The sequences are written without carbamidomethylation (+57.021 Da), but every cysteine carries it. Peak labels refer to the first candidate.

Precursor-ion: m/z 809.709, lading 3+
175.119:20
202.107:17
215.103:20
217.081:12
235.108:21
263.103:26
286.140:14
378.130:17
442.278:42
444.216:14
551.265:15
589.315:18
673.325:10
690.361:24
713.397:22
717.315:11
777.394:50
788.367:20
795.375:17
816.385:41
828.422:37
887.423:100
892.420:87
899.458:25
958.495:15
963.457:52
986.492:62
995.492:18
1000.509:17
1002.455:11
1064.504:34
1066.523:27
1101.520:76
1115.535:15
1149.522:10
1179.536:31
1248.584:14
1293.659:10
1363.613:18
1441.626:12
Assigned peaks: 175.12 -> y1 +R | 442.28 -> y4 +GPL | 589.32 -> y5 +M(+15.99) | 690.36 -> y6 +T | 777.39 -> y7 +S | 892.42 -> y8 +D | 963.46 -> y9 +A | 1064.50 -> y10 +T | 1179.54 -> y11 +D | 1441.63 -> y13 +DF | 215.10 -> b2 +VN(+0.98) | 717.32 -> b7 | 816.39 -> b8 +V | 887.42 -> b9 +A | 444.22 -> b9 2+ | 986.49 -> b10 +V | 1101.52 -> b11 +D | 551.27 -> b11 2+ | 1248.58 -> b12 +F | 1363.61 -> b13 +D | 713.40 -> y7-CH4SO | 828.42 -> y8-CH4SO | 899.46 -> y9-CH4SO | 1000.51 -> y10-CH4SO | 1115.54 -> y11-CH4SO | 958.50 -> a10 | 217.08 -> int DT | 235.11 -> int DF-CO | 263.10 -> int DF | 286.14 -> int AVD | 378.13 -> int DFD
Best hit: VN(+0.98)SGRDSVAVDFDTADSTM(+15.99)GPLR (strong)
Modifications: deamidation on N2 and oxidation on M19
Elemental formula: C99H159N29O40S
Theoretical neutral mass: 2426.1020 Da
Backbone bonds with an ion: 15 of 22
Protein's organism: Ectocarpus siliculosus

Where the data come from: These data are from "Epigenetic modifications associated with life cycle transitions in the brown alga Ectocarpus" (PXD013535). The sample material stems from Ectocarpus siliculosus. The sample: strain: Ec32; material: histones from isolated nuclei; extract: acid-extracted histones, SDS-PAGE gel band, protease digest. Digestion was done with trypsin. Instrument = Q Exactive HF-X; fragmentation = HCD.